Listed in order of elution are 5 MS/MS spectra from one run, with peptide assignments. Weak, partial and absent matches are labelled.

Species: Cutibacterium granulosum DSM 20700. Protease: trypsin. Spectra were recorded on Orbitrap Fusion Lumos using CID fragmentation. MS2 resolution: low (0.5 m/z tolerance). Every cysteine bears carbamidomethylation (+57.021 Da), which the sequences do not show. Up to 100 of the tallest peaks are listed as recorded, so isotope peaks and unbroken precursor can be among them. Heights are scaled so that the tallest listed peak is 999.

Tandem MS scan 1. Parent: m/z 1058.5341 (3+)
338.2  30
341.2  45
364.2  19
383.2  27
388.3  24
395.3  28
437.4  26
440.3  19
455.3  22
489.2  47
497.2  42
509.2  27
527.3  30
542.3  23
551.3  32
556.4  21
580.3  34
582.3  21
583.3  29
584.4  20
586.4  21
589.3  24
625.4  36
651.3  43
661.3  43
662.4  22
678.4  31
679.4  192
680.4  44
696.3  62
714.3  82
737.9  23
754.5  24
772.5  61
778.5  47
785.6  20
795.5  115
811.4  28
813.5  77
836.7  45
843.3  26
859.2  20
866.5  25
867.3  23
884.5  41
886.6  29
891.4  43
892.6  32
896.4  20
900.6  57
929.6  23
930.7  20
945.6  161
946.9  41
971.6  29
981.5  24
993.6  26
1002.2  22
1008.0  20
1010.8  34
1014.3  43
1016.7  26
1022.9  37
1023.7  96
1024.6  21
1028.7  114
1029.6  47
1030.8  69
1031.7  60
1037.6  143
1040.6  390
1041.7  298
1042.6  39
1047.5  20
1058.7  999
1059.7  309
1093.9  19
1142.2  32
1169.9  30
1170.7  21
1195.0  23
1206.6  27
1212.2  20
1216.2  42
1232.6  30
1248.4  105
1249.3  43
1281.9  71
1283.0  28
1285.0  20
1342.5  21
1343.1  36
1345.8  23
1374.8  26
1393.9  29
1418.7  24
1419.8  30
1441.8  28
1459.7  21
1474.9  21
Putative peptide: GIKENHPDVQINLHCHSTTGVTM[Oxidation]VTLQK
Assignment confidence: high
Formula: C134H221N41O44S2 | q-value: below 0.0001 | Protein's organism: Cutibacterium granulosum | Residues whose order the peaks leave open: G1-N5, P7-D8, V9-Q10, I11-N12, L13-C15, S17-T18, G20-V21, T22-V24, L26-K28
Peak identities: 679.4 is b6+, 1028.7 is y18++, 1248.4 is y22++, 1281.9 is y12+, 489.2 is y4+, 836.7 is y7+, 680.4 is b6+ iso1, 661.3 is b6-H2O+, 891.4 is b8+, 497.2 is y9++, 1343.1 is b24++, 1142.2 is y20++, 1393.9 is b25++, 1283.0 is y12+ iso1, 388.3 is y3+, 1418.7 is y13+, 1345.8 is b12+, 542.3 is b5+, 1093.9 is y10+

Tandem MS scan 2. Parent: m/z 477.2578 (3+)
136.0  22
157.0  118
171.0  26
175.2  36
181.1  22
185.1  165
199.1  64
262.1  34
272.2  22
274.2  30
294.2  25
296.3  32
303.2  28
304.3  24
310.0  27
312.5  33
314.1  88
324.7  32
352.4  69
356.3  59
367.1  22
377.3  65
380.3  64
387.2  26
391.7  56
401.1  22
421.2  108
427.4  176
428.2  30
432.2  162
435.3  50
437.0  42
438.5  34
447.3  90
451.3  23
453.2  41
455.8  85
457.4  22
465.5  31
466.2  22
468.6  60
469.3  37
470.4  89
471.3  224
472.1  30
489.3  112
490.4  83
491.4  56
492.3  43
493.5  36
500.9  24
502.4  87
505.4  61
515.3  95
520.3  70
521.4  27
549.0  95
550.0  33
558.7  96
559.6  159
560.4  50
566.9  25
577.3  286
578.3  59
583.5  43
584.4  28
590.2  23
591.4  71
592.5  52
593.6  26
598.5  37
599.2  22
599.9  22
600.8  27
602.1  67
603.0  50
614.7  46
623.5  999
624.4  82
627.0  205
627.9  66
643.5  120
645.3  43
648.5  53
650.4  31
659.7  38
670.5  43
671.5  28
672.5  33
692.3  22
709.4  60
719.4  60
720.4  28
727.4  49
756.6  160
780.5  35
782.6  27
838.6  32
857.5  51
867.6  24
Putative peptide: not identified

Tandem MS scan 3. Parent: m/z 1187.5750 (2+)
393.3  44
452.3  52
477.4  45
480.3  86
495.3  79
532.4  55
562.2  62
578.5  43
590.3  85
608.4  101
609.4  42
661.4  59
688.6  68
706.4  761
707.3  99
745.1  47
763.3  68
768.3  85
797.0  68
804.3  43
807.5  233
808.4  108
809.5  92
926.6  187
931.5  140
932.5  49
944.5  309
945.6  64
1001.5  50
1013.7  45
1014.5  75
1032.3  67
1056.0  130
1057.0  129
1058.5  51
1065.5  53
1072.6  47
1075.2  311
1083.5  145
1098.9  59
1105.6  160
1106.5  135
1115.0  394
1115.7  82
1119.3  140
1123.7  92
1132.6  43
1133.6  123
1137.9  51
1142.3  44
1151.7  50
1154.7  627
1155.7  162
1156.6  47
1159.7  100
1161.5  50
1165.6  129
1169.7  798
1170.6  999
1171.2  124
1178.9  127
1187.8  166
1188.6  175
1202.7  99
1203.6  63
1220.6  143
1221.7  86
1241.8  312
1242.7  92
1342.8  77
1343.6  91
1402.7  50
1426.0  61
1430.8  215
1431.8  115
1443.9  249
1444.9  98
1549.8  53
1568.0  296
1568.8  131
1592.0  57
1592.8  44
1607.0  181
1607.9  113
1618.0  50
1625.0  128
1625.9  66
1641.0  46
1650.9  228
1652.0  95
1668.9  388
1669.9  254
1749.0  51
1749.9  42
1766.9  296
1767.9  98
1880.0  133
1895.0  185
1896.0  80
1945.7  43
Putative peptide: HAQGTICYTTSPIHTPESFVK
Assignment confidence: high
Formula: C105H160N28O33S | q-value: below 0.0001 | Protein's organism: Cutibacterium granulosum | Residues whose order the peaks leave open: A2-T5, P12-I13, P16-E17, F19-V20
Peak identities: 706.4 is y6+, 1154.7 is y10+, 1115.0 is b20++, 1668.9 is b15+, 1241.8 is y11+, 944.5 is y8+, 1568.0 is b14+, 1766.9 is y15+, 1669.9 is b15+ iso1, 1443.9 is y13+, 807.5 is y7+, 1650.9 is b15-H2O+, 1430.8 is b13+, 926.6 is y8-H2O+, 1895.0 is b17+, 1607.0 is y14+, 1155.7 is y10+ iso1, 1105.6 is a10+ or b20-H2O++, 1220.6 is b11+, 1119.3 is y20++, 931.5 is b8+, 1880.0 is y16+, 1568.8 is b14+ iso1, 1178.9 is prec-H2O++, 1133.6 is b10+, 1431.8 is b13+ iso1, 1607.9 is y14+ iso1, 808.4 is y7+ iso1, 608.4 is b6+, 1202.7 is b11-H2O+, 707.3 is y6+ iso1, 1767.9 is y15+ iso1, 1444.9 is y13+ iso1, 1652.0 is b15-H2O+ iso1, 1242.7 is y11+ iso1, 480.3 is y4+, 1221.7 is b11+ iso1, 768.3 is b7+, 590.3 is b6-H2O+, 1115.7 is b10-H2O+, 1896.0 is b17+ iso1, 495.3 is b5+, 1342.8 is y12+, 1014.5 is b9-H2O+, 688.6 is y6-H2O+, 945.6 is y8+ iso1, 1426.0 is y13-H2O+, 1549.8 is b14-H2O+, 1402.7 is a13+, 932.5 is b8+ iso1, 1641.0 is a15+, 477.4 is b5-H2O+, 393.3 is y3+

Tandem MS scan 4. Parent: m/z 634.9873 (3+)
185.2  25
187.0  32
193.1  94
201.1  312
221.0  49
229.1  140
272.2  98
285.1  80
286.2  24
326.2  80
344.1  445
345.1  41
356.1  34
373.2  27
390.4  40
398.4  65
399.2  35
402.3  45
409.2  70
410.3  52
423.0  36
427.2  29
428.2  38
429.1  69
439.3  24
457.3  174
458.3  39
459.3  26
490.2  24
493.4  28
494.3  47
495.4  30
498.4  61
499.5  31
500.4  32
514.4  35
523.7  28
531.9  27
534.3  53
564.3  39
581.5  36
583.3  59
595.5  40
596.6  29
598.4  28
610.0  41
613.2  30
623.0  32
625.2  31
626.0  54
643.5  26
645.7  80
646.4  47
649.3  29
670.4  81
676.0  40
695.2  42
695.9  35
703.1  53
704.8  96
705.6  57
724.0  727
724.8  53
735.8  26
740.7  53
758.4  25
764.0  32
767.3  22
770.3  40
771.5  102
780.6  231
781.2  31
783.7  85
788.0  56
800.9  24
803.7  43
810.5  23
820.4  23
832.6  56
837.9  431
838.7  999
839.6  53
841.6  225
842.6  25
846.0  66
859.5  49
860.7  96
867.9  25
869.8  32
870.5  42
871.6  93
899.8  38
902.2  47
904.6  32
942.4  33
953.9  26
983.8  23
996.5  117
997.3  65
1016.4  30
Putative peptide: DLDLGVYLLQETDSHGK
Assignment confidence: high
Formula: C83H131N21O30 | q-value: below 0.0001 | Protein's organism: Cutibacterium granulosum | Residues whose order the peaks leave open: D1-L2, G5-T12, S14-K17
Peak identities: 724.0 is y13++, 344.1 is b3+, 837.9 is y15++, 201.1 is a2+, 780.6 is y14++, 841.6 is b15-H2O++, 457.3 is b4+, 229.1 is b2+, 996.5 is y9-H2O+, 771.5 is y14-H2O++, 272.2 is y5++, 997.3 is y9-H2O+ iso1, 458.3 is b4+ iso1, 428.2 is y4+

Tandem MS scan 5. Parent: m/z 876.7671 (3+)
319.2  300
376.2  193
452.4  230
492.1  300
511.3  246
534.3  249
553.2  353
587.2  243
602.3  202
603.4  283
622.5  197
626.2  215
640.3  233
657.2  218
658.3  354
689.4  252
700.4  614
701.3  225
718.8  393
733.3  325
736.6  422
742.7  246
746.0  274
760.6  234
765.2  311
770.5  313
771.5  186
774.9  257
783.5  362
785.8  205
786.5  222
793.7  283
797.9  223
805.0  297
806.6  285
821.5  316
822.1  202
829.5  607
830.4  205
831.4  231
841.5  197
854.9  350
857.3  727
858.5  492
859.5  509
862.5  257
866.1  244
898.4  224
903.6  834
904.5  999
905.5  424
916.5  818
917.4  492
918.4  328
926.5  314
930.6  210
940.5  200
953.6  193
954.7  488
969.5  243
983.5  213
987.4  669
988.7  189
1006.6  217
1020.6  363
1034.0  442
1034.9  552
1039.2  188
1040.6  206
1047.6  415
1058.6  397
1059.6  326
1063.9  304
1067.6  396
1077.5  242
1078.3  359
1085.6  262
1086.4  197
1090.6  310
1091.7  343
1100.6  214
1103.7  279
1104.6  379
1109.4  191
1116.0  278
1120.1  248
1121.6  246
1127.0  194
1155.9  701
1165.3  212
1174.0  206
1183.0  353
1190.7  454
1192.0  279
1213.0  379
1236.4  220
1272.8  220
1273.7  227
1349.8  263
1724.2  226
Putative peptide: AAGYEPGKDVALALDVAASEFYADGK
Assignment confidence: high
Formula: C118H178N28O40 | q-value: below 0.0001 | Protein's organism: Cutibacterium granulosum | Residues whose order the peaks leave open: A1-E5, G7-V10, A11-L12, D24-K26
Peak identities: 916.5 is y8+, 857.3 is b18++, 1155.9 is b23++, 987.4 is y9+, 700.4 is y6+, 829.5 is y7+, 917.4 is y8+ iso1, 736.6 is b15++, 1058.6 is y10+, 1020.6 is y20++, 553.2 is y5+, 319.2 is y3+, 492.1 is b5+, 1120.1 is b22++, 969.5 is y9-H2O+, 587.2 is b12++, 701.3 is y6+ iso1, 898.4 is y8-H2O+, 1272.8 is y12+, 1040.6 is y10-H2O+, 785.8 is y15++ or b16++, 830.4 is y7+ iso1, 622.5 is b13++, 988.7 is b10+